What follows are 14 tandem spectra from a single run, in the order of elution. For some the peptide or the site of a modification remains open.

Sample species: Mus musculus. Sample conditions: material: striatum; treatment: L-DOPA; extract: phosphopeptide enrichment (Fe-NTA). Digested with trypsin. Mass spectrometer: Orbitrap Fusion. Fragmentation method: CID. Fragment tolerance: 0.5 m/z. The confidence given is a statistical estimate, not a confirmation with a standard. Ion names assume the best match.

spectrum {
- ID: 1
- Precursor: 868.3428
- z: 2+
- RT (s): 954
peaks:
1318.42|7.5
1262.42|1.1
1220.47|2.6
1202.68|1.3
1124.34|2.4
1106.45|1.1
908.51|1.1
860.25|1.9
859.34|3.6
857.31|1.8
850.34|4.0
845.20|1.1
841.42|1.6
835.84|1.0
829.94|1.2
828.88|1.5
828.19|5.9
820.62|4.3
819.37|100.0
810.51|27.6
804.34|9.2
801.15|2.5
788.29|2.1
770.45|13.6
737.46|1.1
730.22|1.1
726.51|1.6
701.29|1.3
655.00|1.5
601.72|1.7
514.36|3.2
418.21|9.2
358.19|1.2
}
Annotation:
m/z 418.21: y4
m/z 1124.34: y10
m/z 828.19: b5
m/z 1318.42: b9
m/z 514.36: b3-H3PO4
m/z 730.22: b5-H3PO4
m/z 810.51: b5-H2O
m/z 1220.47: b9-H3PO4
m/z 819.37: precursor-H3PO4 2+
m/z 859.34: precursor-H2O 2+
Suggested sequence: [+229.1629]-QSS[+79.9663]SEQC[+57.0215]SDGEGR
Estimated confidence: weak, 55%
Other candidates: [+229.1629]-QS[+79.9663]SSEQC[+57.0215]SDGEGR (very weak, 30%); [+229.1629]-QSSS[+79.9663]EQC[+57.0215]SDGEGR (very weak, 5%)
Protein: Isoform 2 of TBC1 domain family member 4 (Tbc1d4, Q8BYJ6-2) | Protein positions: 678-690

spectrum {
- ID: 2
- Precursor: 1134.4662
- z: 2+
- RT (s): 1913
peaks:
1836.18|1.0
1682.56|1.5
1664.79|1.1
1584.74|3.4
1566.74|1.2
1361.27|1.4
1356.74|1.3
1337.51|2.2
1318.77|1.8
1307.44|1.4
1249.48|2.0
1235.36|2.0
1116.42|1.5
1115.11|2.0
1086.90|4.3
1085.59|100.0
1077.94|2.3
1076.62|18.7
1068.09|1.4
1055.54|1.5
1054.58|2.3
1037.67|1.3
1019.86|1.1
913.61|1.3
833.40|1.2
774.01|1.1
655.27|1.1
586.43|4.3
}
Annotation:
m/z 833.40: y6
m/z 586.43: b3 +[+229.1629]-QLD
m/z 1584.74: y13-H3PO4
m/z 1337.51: b10-H3PO4
m/z 1085.59: precursor-H3PO4 2+
Suggested sequence: [+229.1629]-QLDHES[+79.9663]DDADREDEER
Estimated confidence: strong, 90%
Bond coverage: 2 of 15 | Protein: DmX-like protein 2 (Dmxl2, Q8BPN8) | Protein positions: 418-433

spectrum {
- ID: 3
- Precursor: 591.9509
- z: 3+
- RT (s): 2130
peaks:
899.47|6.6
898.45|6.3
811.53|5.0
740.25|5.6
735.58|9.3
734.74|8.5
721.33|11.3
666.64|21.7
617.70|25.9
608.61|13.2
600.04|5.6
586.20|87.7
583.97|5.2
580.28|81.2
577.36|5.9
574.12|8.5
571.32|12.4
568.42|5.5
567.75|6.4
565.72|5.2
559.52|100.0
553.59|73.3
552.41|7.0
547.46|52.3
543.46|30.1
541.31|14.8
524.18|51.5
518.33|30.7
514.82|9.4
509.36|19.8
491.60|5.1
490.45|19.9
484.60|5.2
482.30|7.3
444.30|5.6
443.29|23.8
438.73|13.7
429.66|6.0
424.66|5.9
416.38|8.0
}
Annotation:
m/z 740.25: y7
m/z 811.53: y8 +A
m/z 898.45: y9 +S
m/z 541.31: b3 +[+229.1629]-GSS[+79.9663]
m/z 438.73: b6 2+ +PTH
m/z 482.30: b7 2+ +S
m/z 666.64: b11 2+
m/z 734.74: b12 2+ +H
m/z 490.45: b12 3+
m/z 524.18: b13 3+ +T
m/z 721.33: b5-H2O
m/z 567.75: b10-H3PO4 2+
m/z 443.29: y4 or b3-H3PO4
m/z 617.70: y12 2+ or b11-H3PO4 2+
m/z 559.52: precursor-H3PO4 3+
m/z 586.20: precursor-H2O 3+
Suggested sequence: [+229.1629]-GSS[+79.9663]PTHSATPVHTSV
Estimated confidence: moderate, 75%
Other candidates: [+229.1629]-GS[+79.9663]SPTHSATPVHTSV (very weak, 20%); [+229.1629]-GSSPT[+79.9663]HSATPVHTSV (very weak, 5%)
Protein: Phosphatidylinositol-3-phosphate phosphatase MTMR1 (Mtmr1, Q9Z2C4) | Protein positions: 655-669

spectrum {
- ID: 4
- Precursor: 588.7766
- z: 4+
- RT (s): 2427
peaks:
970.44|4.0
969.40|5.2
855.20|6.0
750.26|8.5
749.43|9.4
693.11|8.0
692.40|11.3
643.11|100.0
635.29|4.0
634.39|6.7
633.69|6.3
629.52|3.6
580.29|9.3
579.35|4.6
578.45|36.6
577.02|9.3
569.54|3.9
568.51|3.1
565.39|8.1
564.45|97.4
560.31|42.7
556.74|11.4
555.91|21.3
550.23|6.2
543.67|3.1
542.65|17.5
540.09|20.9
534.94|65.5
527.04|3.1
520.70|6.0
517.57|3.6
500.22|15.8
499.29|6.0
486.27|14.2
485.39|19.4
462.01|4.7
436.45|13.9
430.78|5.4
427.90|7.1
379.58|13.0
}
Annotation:
m/z 430.78: y6 2+
m/z 499.29: y7 2+ +H
m/z 542.65: y8 2+ +S
m/z 578.45: y9 2+ +A
m/z 643.11: y10 2+ +E
m/z 692.40: y11 2+ +V
m/z 749.43: y12 2+ +N
m/z 855.20: b5
m/z 969.40: b6 +N
m/z 485.39: b6 2+
m/z 534.94: b7 2+ +V
m/z 436.45: b6-H3PO4 2+
m/z 550.23: b8-H3PO4 2+
m/z 629.52: b10-H3PO4 2+
m/z 500.22: b3-H3PO4 or y12 3+
m/z 564.45: precursor-H3PO4 4+
Suggested sequence: [+229.1629]-S[+79.9663]NSQENVEASHPSQDGK[+229.1629]
Estimated confidence: moderate, 75%
Other candidates: [+229.1629]-SNS[+79.9663]QENVEASHPSQDGK[+229.1629] (very weak, 15%)
Protein: Amyloid-beta A4 precursor protein-binding family A member 1 (Apba1, B2RUJ5) | Protein positions: 571-587

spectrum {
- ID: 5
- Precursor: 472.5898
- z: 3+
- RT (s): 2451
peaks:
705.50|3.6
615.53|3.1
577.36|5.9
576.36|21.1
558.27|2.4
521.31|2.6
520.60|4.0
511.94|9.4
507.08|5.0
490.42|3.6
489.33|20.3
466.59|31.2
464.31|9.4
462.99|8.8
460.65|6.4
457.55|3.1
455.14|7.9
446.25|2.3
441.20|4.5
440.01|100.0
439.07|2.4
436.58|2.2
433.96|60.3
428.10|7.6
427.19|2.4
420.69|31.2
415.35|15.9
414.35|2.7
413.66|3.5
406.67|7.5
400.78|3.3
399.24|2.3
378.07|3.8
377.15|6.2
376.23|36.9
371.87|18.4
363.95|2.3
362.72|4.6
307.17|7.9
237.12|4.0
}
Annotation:
m/z 376.23: y1 +K[+229.1629]
m/z 489.33: y2 +I
m/z 576.36: y3 +S
m/z 420.69: b6 2+
m/z 464.31: b7 2+ +S
m/z 371.87: b6-H3PO4 2+
m/z 415.35: b7-H3PO4 2+
m/z 511.94: b8-H2O 2+
m/z 440.01: precursor-H3PO4 3+
m/z 466.59: precursor-H2O 3+
m/z 490.42: y2 iso1
m/z 577.36: y3 iso1
Suggested sequence: [+229.1629]-SAS[+79.9663]PTSSIK[+229.1629]
Estimated confidence: moderate, 75%
Other candidates: [+229.1629]-S[+79.9663]ASPTSSIK[+229.1629] (very weak, 15%)
Protein: Disintegrin and metalloproteinase domain-containing protein 29 (Adam29, Q811Q4) | Protein positions: 752-760

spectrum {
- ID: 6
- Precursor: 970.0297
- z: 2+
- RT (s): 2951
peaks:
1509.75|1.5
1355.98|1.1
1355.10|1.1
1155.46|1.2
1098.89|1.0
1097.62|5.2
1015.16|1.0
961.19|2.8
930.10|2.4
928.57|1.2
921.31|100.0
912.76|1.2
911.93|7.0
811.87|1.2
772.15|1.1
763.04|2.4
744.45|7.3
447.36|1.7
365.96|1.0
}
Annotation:
m/z 447.36: y2 +AK[+229.1629]
m/z 744.45: y5 +PAE
m/z 763.04: y11-H3PO4 2+
m/z 1097.62: b7-H3PO4
m/z 921.31: precursor-H3PO4 2+
m/z 961.19: precursor-H2O 2+
Suggested sequence: [+229.1629]-SPGEAK[+229.1629]S[+79.9663]PAEAK[+229.1629]
Estimated confidence: moderate, 80%
Other candidates: [+229.1629]-S[+79.9663]PGEAK[+229.1629]SPAEAK[+229.1629] (very weak, 5%)
Protein: Neurofilament heavy polypeptide (Nefh, P19246)

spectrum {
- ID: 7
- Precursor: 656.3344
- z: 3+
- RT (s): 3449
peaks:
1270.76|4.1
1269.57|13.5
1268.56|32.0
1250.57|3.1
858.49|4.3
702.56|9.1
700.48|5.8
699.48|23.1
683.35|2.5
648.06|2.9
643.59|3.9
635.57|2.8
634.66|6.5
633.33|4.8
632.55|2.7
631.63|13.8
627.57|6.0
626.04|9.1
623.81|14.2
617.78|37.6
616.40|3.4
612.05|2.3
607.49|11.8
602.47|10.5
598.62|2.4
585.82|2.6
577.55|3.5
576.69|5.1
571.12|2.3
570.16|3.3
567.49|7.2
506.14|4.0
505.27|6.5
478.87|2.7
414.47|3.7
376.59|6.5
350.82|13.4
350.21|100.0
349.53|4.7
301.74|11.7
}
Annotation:
m/z 505.27: y2 +EK[+229.1629]
m/z 602.47: y3 +P
m/z 301.74: y3 2+
m/z 699.48: y4 +P
m/z 350.21: y4 2+
m/z 414.47: y5 2+ +Q
m/z 633.33: y9 2+
m/z 702.56: b5
m/z 1268.56: b10
m/z 858.49: b7-H3PO4
m/z 1250.57: b10-H2O
m/z 585.82: b10-H3PO4 2+
m/z 626.04: b10-H2O 2+
m/z 623.81: precursor-H3PO4 3+
m/z 700.48: y4 iso1
m/z 1269.57: b10 iso1
Suggested sequence: [+229.1629]-GTSQVSS[+79.9663]PSQPPEK[+229.1629]
Estimated confidence: moderate, 80%
Other candidates: [+229.1629]-GTSQVS[+79.9663]SPSQPPEK[+229.1629] (very weak, 15%)
Protein: [F-actin]-monooxygenase MICAL3 (Mical3, Q8CJ19) | Protein positions: 1148-1161

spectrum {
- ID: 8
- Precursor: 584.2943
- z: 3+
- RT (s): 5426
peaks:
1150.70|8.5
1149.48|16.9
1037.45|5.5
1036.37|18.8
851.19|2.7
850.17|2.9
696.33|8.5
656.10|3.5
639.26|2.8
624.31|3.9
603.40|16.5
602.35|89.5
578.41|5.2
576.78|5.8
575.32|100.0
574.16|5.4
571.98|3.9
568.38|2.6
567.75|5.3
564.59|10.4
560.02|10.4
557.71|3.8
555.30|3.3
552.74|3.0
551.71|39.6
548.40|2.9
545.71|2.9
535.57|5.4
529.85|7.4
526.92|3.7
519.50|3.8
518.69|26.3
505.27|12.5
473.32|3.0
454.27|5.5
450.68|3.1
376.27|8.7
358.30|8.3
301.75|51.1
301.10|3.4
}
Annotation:
m/z 376.27: y1 +K[+229.1629]
m/z 505.27: y2 +E
m/z 602.35: y3 +P
m/z 301.75: y3 2+
m/z 696.33: b4
m/z 454.27: b7 2+ +PGG
m/z 1036.37: b8 +E
m/z 518.69: b8 2+
m/z 1149.48: b9 +L
m/z 575.32: b9 2+
m/z 576.78: y9-H2O 2+
m/z 639.26: b11-H3PO4 2+
m/z 358.30: y4 2+ or y1-H2O
m/z 551.71: precursor-H3PO4 3+
m/z 603.40: y3 iso1
m/z 1037.45: b8 iso1
Suggested sequence: [+229.1629]-S[+79.9663]PSDPGGELPEK[+229.1629]
Estimated confidence: moderate, 65%
Other candidates: [+229.1629]-SPS[+79.9663]DPGGELPEK[+229.1629] (very weak, 35%)
Protein: Calmodulin-regulated spectrin-associated protein 1 (Camsap1, A2AHC3) | Protein positions: 1133-1144

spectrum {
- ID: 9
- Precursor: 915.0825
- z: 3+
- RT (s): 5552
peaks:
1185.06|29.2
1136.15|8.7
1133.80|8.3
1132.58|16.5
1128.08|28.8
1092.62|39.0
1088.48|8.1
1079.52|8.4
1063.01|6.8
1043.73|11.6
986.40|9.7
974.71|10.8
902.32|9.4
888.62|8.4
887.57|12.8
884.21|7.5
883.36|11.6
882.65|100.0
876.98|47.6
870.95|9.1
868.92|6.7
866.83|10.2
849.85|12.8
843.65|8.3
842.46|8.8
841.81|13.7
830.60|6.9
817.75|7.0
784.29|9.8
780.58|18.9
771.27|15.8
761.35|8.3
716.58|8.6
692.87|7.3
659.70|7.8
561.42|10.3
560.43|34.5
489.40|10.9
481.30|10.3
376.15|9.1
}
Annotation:
m/z 376.15: y1 +K[+229.1629]
m/z 489.40: y2 +L
m/z 560.43: y3 +A
m/z 659.70: y4 +V
m/z 716.58: y5 +G
m/z 830.60: y7 +GG
m/z 887.57: y8 +G
m/z 974.71: y9 +S
m/z 1132.58: y11 +AS
m/z 481.30: b2 +[+229.1629]-NH
m/z 841.81: b13 2+
m/z 1092.62: b20 2+
m/z 1128.08: b21 2+ +A
m/z 784.29: b5-H2O
m/z 692.87: b11-H3PO4 2+
m/z 1043.73: b20-H3PO4 2+ or y10-H2O
m/z 882.65: precursor-H3PO4 3+
m/z 561.42: y3 iso1
m/z 888.62: y8 iso1
Suggested sequence: [+229.1629]-NHPGS[+79.9663]DTS[+79.9663]PEAEASSGGGGVALK[+229.1629]
Estimated confidence: weak, 55%
Other candidates: [+229.1629]-NHPGSDT[+79.9663]S[+79.9663]PEAEASSGGGGVALK[+229.1629] (very weak, 30%); [+229.1629]-NHPGS[+79.9663]DT[+79.9663]SPEAEASSGGGGVALK[+229.1629] (very weak, 10%)
Protein: Large neutral amino acids transporter small subunit 2 (Slc7a8, Q9QXW9) | Protein positions: 14-36

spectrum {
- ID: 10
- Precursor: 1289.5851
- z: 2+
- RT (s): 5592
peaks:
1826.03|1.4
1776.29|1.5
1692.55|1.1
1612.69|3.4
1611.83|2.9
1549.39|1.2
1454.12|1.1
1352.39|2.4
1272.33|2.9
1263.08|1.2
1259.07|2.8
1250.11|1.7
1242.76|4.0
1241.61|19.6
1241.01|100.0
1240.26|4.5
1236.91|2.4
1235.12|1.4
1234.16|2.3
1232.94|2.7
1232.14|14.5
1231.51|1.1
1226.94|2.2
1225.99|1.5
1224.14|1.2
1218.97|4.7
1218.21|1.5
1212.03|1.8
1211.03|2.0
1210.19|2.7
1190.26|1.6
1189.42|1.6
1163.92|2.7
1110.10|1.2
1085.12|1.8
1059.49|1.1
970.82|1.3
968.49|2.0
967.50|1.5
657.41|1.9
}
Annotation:
m/z 1352.39: y8
m/z 1611.83: y11 +TSA
m/z 657.41: b4-H3PO4
m/z 1241.01: precursor-H3PO4 2+
m/z 1612.69: y11 iso1
Suggested sequence: [+229.1629]-TTRS[+79.9663]PDTSAYC[+57.0215]YETMEK[+229.1629]
Estimated confidence: moderate, 75%
Other candidates: [+229.1629]-TT[+79.9663]RSPDTSAYC[+57.0215]YETMEK[+229.1629] (very weak, 10%); [+229.1629]-T[+79.9663]TRSPDTSAYC[+57.0215]YETMEK[+229.1629] (very weak, 5%)
Protein: Microtubule-associated protein 1B (Map1b, P14873) | Protein positions: 2027-2043

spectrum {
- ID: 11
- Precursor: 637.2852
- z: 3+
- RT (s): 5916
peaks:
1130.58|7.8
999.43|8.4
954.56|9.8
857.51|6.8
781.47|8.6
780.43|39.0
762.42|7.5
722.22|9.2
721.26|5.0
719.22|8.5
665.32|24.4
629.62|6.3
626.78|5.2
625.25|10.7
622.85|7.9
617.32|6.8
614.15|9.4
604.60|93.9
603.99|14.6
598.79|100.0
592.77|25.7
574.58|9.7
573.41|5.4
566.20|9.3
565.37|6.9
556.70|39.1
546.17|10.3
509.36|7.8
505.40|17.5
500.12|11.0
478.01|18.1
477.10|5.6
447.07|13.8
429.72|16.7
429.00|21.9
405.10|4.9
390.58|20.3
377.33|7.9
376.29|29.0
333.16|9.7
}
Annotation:
m/z 376.29: y1 +K[+229.1629]
m/z 505.40: y2 +E
m/z 665.32: y3 +C[+57.0215]
m/z 333.16: y3 2+
m/z 780.43: y4 +D
m/z 546.17: y7 2+ +PTL
m/z 629.62: y8 2+ +S[+79.9663]
m/z 509.36: b7 2+
m/z 1130.58: b8 +L
m/z 566.20: b8 2+
m/z 721.26: b5-H3PO4
m/z 999.43: b7-H2O
m/z 556.70: b8-H2O 2+
m/z 574.58: b9-H3PO4 2+
m/z 719.22: b11-H3PO4 2+
m/z 604.60: precursor-H3PO4 3+
m/z 377.33: y1 iso1
m/z 781.47: y4 iso1
Suggested sequence: [+229.1629]-SAPS[+79.9663]S[+79.9663]PTLDC[+57.0215]EK[+229.1629]
Estimated confidence: weak, 60%
Other candidates: [+229.1629]-S[+79.9663]APSS[+79.9663]PTLDC[+57.0215]EK[+229.1629] (very weak, 35%)
Protein: Nuclear distribution protein nudE-like 1 (Ndel1, Q9ERR1) | Protein positions: 194-205

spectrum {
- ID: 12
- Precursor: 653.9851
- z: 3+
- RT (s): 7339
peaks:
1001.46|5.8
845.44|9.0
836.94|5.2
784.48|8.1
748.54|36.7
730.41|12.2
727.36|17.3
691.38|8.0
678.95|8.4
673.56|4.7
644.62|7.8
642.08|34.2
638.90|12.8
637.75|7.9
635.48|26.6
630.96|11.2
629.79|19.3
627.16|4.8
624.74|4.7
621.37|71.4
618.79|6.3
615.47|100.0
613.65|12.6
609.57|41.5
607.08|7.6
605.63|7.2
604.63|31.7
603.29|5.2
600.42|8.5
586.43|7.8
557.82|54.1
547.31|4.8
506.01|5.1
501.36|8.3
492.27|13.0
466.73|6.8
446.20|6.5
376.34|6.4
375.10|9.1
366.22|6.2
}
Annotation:
m/z 446.20: y4
m/z 547.31: y5 +T
m/z 604.63: y6 +G
m/z 691.38: y7 +S
m/z 748.54: y8 +G
m/z 615.47: y12 2+
m/z 600.42: b3 +[+229.1629]-EQL
m/z 845.44: b5 +MN
m/z 635.48: b9 2+
m/z 678.95: b10 2+ +S
m/z 836.94: b14 2+
m/z 730.41: y8-H2O
m/z 1001.46: b7-H3PO4
m/z 557.82: b8-H3PO4 2+
m/z 629.79: b10-H3PO4 2+
m/z 784.48: b13-H2O 2+
m/z 375.10: y3 or y8 2+
m/z 621.37: precursor-H3PO4 3+
m/z 605.63: y6 iso1
Suggested sequence: [+229.1629]-EQLMNSS[+79.9663]LGSGTASLR
Estimated confidence: moderate, 65%
Other candidates: [+229.1629]-EQLMNS[+79.9663]SLGSGTASLR (very weak, 30%)
Protein: Disks large homolog 4 (Dlg4, Q62108) | Protein positions: 409-424

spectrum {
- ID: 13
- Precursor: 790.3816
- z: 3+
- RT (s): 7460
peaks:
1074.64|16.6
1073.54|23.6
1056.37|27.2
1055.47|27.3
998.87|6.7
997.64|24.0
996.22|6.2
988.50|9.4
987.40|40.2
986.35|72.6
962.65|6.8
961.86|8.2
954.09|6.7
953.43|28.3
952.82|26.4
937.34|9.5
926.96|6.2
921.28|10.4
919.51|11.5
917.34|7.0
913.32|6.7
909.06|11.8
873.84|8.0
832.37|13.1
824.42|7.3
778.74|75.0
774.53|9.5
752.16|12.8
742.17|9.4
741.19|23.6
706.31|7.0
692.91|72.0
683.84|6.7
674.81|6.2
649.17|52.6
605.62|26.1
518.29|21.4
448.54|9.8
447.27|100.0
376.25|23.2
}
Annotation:
m/z 376.25: y1 +K[+229.1629]
m/z 447.27: y2 +A
m/z 518.29: y3 +A
m/z 706.31: y5 +TS
m/z 649.17: y11 2+
m/z 986.35: b6
m/z 1073.54: b7 +S
m/z 832.37: b13 2+
m/z 961.86: b16 2+ +TSA
m/z 997.64: b17 2+ +A
m/z 1055.47: b7-H2O
m/z 873.84: b14-H2O 2+
m/z 917.34: b15-H2O 2+
m/z 987.40: b6 iso1
m/z 1074.64: b7 iso1
Suggested sequence: [+229.1629]-ESS[+79.9663]PLYSPGFSDSTSAAK[+229.1629]
Estimated confidence: moderate, 65%
Other candidates: [+229.1629]-ES[+79.9663]SPLYSPGFSDSTSAAK[+229.1629] (very weak, 15%); [+229.1629]-ESSPLY[+79.9663]SPGFSDSTSAAK[+229.1629] (very weak, 5%); something else (very weak, 15%)
Protein: Microtubule-associated protein 1B (Map1b, P14873) | Protein positions: 1787-1804

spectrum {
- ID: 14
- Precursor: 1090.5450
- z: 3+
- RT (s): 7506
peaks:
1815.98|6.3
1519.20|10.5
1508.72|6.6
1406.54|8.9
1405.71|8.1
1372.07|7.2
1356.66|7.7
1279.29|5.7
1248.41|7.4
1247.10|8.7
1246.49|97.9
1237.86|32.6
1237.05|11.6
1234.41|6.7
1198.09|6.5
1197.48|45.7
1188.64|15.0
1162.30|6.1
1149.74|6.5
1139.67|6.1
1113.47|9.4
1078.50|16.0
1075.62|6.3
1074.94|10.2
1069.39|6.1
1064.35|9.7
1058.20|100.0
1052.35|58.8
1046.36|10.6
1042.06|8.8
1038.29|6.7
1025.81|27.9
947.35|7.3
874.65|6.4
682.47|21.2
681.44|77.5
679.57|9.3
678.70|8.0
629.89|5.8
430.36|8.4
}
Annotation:
m/z 947.35: y7
m/z 1405.71: y12
m/z 1815.98: y16
m/z 1197.48: y21 2+
m/z 1246.49: y22 2+ +P
m/z 430.36: b2 +[+229.1629]-TV
m/z 1162.30: b20 2+
m/z 1188.64: y21-H2O 2+
m/z 1237.05: y22-H2O 2+
m/z 681.44: b5-H3PO4
m/z 1356.66: b11-H3PO4
m/z 678.70: b11-H3PO4 2+
m/z 874.65: b14-H2O 2+
m/z 1113.47: b20-H3PO4 2+
m/z 1248.41: b23-H3PO4 2+
m/z 1058.20: precursor-H3PO4 3+
m/z 682.47: b5-H3PO4 iso1
m/z 1406.54: y12 iso1
Suggested sequence: [+229.1629]-TVPAT[+79.9663]PPRTGS[+79.9663]PLTVATGNDQAATEAK[+229.1629]
Estimated confidence: very weak, 35%
Other candidates: [+229.1629]-TVPATPPRT[+79.9663]GS[+79.9663]PLTVATGNDQAATEAK[+229.1629] (very weak, 35%); something else (very weak, 30%)